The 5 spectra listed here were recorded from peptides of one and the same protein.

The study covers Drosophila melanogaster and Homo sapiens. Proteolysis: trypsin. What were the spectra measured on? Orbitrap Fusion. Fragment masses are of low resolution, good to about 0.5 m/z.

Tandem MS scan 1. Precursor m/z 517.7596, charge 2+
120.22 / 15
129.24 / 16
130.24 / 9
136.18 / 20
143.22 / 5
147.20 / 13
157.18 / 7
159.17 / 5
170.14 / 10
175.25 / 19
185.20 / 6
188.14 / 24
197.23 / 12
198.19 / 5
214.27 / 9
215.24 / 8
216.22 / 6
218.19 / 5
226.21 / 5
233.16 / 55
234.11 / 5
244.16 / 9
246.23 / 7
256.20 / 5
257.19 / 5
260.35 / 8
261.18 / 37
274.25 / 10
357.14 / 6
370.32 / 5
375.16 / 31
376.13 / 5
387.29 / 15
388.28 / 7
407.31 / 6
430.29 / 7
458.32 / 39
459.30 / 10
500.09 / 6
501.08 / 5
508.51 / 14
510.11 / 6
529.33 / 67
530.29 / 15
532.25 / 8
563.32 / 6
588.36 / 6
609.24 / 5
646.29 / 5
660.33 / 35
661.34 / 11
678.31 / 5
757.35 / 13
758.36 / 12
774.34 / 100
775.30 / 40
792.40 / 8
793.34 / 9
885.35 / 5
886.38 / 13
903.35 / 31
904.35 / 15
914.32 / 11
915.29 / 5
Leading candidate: MENMAALVR, probability 99%
Explained peaks: 774.34 y7, 529.33 y5, 233.16 a2, 775.30 y7 isotope, 458.32 y4, 261.18 b2, 660.33 y6, 903.35 y8, 375.16 b3, 175.25 y1, 530.29 y5 isotope, 904.35 y8 isotope, 387.29 y3, 886.38 y8-NH3, 757.35 y7-NH3, 661.34 y6 isotope, 274.25 y2, 459.30 y4 isotope, 157.18 y1-H2O, 357.14 b3-H2O, 370.32 y3-NH3, 257.19 y2-NH3, 256.20 y2-H2O, 885.35 y8-H2O, 376.13 b3 isotope

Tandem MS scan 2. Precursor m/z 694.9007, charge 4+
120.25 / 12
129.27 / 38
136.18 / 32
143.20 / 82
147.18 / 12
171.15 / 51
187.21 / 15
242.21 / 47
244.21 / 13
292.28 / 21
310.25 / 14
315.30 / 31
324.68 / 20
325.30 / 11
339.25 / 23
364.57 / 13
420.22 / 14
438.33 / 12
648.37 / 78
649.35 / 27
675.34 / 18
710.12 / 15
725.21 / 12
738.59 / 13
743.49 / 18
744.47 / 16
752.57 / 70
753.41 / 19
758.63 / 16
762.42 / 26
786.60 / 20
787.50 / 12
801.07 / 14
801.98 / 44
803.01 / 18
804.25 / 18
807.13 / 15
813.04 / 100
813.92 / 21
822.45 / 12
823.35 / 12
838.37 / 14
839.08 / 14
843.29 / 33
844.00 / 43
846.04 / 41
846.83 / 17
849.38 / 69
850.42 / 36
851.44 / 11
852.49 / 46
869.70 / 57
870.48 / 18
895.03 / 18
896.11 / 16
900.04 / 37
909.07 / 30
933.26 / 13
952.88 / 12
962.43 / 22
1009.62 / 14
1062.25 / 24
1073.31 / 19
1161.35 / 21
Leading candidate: GLAVYQQLLDKVSLKGQLFMTKPAK, probability 99%
Explained peaks: 813.04 y21^3, 143.20 a2, 869.70 y23^3, 171.15 b2, 242.21 b3, 846.04 y22^3, 129.27 y1-H2O, 136.18 imm(Y), 315.30 y3, 1073.31 y19^2, 675.34 y6, 743.49 b7-NH3, 758.63 y20^3, 952.88 y17^2, 725.21 y13^2, 822.45 y7, 120.25 imm(F), 147.18 y1

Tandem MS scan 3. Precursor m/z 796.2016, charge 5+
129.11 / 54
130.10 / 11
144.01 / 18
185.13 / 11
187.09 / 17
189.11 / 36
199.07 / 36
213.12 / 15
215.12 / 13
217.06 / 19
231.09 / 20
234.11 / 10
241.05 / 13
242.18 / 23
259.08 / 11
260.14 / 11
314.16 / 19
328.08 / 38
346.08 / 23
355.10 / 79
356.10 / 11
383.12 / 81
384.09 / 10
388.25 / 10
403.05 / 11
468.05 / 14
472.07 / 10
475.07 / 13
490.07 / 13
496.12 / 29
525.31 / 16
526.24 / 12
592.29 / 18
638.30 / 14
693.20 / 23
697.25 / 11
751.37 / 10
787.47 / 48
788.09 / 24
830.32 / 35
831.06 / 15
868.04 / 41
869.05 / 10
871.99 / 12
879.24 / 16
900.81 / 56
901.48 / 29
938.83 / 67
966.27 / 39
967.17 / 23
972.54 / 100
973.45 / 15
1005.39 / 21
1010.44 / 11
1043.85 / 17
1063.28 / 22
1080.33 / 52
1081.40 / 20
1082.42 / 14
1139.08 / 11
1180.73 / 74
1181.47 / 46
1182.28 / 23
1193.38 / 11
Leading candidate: DTEESGDDDVTIVLKPGPQTEQQKENLC(cam)VLLHGALK, probability 99%
Explained peaks: 972.54 y26^3, 1180.73 y21^2, 938.83 y25^3, 900.81 y24^3, 129.11 y1-H2O, 787.47 y21^3, 868.04 y23^3, 328.08 b3-H2O, 189.11 a2, 199.07 b2-H2O, 830.32 y22^3, 242.18 y2-H2O, 346.08 b3, 1063.28 b10, 1005.39 y27^3, 314.16 y3-NH3, 217.06 b2, 525.31 y5, 638.30 y6, 475.07 b4, 1010.44 y9, 260.14 y2, 388.25 y4, 751.37 y7

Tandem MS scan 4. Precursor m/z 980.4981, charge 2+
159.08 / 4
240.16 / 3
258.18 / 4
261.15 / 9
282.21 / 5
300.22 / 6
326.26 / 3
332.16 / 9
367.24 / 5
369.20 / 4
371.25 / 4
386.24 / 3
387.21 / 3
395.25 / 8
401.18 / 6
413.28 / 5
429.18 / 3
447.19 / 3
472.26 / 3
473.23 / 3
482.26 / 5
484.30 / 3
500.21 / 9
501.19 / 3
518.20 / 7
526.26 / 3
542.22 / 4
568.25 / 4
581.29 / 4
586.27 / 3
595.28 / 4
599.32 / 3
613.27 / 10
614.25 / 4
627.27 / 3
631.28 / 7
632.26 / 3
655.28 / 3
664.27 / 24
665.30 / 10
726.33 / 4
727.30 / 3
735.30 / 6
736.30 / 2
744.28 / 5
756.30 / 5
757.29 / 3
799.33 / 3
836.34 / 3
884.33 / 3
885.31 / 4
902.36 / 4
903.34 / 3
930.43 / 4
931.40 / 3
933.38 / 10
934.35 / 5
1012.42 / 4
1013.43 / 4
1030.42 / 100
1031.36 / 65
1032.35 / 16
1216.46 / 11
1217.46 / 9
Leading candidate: MEASVLLWPPTAPYEQK, probability 99%
Explained peaks: 1030.42 y9, 1031.36 y9 isotope, 664.27 y5, 1216.46 y10, 613.27 b6-H2O, 933.38 y8, 500.21 b5-H2O, 332.16 b3, 1217.46 y10 isotope, 261.15 b2, 631.28 b6, 518.20 b5, 735.30 y6, 401.18 b4-H2O, 934.35 y8 isotope, 744.28 b7, 258.18 y2-NH3, 726.33 b7-H2O, 930.43 b8, 1013.43 y9-NH3, 1012.42 y9-H2O, 159.08 imm(W), 836.34 y7, 931.40 b8 isotope, 387.21 y3-NH3, 386.24 y3-H2O, 632.26 b6 isotope, 736.30 y6 isotope

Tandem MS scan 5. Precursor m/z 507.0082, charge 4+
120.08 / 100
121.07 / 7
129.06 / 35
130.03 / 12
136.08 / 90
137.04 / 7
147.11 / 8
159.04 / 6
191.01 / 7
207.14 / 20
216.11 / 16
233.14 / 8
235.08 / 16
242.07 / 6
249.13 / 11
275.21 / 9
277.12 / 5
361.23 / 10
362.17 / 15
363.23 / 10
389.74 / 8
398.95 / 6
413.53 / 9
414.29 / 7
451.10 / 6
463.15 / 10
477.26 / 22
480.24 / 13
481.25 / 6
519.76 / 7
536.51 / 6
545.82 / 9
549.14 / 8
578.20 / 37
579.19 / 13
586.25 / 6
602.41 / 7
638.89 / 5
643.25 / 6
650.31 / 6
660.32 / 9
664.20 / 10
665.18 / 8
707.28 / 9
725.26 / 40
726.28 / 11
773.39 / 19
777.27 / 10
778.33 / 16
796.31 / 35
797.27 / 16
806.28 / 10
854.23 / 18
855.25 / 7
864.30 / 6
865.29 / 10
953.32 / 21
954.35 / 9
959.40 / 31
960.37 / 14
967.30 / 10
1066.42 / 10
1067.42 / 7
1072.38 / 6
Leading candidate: VGDKWYGFIYAFTDSKK, probability 99%
Explained peaks: 120.08 imm(F), 136.08 imm(Y), 725.26 y6, 578.20 y5, 129.06 a2 or y1-H2O, 796.31 y7, 959.40 y8, 477.26 y4 or b8^2, 953.32 b8, 778.33 y7-H2O or a7, 797.27 y7 isotope, 362.17 y3, 960.37 y8 isotope, 480.24 y8^2, 579.19 y5 isotope, 726.28 y6 isotope, 1066.42 b9, 806.28 b7, 954.35 b8 isotope, 275.21 y2, 707.28 y6-H2O, 147.11 y1, 1067.42 b9 isotope, 159.04 imm(W), 586.25 b5, 1072.38 y9, 638.89 y11^2

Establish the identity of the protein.
Integrator complex subunit 14 (IntS14, Q9VPY0, Drosophila melanogaster).

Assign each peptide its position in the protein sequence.
GLAVYQQLLDKVSLKGQLFMTKPAK (166-190), MEASVLLWPPTAPYEQK (243-259), DTEESGDDDVTIVLKPGPQTEQQKENLCVLLHGALK (353-388), MENMAALVR (389-397), VGDKWYGFIYAFTDSKK (398-414).

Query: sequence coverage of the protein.
The coverage comes to 104 of 587 residues, or 18%.